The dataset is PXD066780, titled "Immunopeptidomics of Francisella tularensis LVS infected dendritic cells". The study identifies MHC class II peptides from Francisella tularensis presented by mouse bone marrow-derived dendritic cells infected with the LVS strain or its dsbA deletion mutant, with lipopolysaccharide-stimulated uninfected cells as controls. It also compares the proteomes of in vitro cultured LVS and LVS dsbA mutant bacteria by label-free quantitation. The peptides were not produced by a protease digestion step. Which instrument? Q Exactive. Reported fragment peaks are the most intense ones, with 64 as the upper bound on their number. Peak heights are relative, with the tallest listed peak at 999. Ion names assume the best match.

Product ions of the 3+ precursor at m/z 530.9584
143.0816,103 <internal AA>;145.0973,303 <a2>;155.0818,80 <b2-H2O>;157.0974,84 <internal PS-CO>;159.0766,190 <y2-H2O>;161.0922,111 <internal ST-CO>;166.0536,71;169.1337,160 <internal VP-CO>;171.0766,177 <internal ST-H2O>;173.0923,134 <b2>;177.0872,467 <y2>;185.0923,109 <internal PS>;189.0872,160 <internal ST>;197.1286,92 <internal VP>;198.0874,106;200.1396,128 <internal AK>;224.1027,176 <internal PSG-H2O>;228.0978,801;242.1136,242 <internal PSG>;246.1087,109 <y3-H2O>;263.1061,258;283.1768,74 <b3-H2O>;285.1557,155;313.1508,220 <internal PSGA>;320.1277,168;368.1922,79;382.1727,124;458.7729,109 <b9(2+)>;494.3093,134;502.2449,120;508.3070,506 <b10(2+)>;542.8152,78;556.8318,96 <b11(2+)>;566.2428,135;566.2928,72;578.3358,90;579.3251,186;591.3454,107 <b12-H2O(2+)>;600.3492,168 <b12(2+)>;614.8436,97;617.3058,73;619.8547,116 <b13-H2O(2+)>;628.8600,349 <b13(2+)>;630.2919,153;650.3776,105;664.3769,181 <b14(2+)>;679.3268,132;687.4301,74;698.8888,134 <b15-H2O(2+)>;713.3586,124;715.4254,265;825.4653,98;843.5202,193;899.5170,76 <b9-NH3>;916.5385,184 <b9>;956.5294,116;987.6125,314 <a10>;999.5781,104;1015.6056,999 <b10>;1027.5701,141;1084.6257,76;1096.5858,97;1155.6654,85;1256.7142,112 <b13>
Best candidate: TAKGLFRAAVPSGASTG (confidence 99%)
Modified residues: none | Elemental formula: C69H115N21O22 | Monoisotopic mass: 1589.8526 Da | Matched intensity: 59% | Precursor neutral mass: 1589.853 Da